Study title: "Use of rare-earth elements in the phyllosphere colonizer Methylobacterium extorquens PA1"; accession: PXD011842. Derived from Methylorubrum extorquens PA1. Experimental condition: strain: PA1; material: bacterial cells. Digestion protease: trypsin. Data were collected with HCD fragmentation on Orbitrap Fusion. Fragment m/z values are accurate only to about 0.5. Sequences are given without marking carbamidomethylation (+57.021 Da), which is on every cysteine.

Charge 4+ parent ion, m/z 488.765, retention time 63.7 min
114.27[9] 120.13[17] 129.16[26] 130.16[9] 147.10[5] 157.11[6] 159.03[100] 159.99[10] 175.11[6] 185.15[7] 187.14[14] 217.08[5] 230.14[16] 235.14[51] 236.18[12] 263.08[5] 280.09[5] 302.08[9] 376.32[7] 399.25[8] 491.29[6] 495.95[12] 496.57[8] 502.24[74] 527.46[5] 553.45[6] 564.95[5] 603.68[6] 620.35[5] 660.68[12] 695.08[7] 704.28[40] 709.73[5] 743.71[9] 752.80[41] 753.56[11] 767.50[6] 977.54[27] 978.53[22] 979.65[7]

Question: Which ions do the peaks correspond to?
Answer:
- y1, 147.10
- y3, 376.32
- y4, 491.29
- y5, 620.35
- y6, 767.50
- y8, 977.54
- y9++, 553.45
- y11++, 660.68
- y12++, 704.28
- y13++, 752.80
- y13+++, 502.24
- b2, 187.14
- b3, 302.08
- y1-H2O, 129.16
- y12-H2O++, 695.08
- y13-H2O++, 743.71
- a2, 159.03
- imm. F, 120.13

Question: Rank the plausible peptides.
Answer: SVDFPSLTKPLFEDTKK, 0.99